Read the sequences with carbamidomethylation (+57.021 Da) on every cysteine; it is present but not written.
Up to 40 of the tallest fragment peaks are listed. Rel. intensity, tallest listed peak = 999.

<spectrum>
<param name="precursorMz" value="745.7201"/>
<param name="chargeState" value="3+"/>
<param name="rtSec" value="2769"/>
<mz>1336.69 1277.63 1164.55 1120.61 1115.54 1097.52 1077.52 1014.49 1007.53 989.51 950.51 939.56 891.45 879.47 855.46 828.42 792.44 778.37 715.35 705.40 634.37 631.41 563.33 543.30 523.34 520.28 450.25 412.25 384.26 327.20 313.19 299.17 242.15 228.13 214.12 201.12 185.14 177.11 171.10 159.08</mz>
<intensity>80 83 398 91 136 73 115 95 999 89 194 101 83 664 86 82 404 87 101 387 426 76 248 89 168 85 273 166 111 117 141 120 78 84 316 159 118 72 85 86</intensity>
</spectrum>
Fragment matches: 450.25 is y3 +FQR, 563.33 is y4 +L, 634.37 is y5 +A, 705.40 is y6 +A, 792.44 is y7 +S, 879.47 is y8 +S, 950.51 is y9 +A, 1007.53 is y10 +G, 1120.61 is y11 +L, 1336.69 is y13 +DT, 313.19 is b4, 412.25 is b5 +V, 543.30 is b6 +M, 715.35 is b8 +GD, 828.42 is b9 +L, 1014.49 is b11 +AD, 1115.54 is b12 +T, 989.51 is y10-H2O, 1097.52 is b12-H2O, 384.26 is a5, 242.15 is int AIG
Candidate: AAIGVMGDLADTLGASSAALFQR
Match probability: 0.99
Lower-ranked matches: none close
PTMs: none
Formula: C96H159N27O32S
Cleavages seen: 16 of 22
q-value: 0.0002
Precursor neutral mass: 2234.138 Da
Stretches of unproven order: A1-G4, G7-D8, F21-R23

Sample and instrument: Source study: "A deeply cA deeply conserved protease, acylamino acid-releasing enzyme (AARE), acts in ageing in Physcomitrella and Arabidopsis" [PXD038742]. Recorded for this sample: organism: Physcomitrella patens. Digest: trypsin. Acquisition instrument: Q Exactive.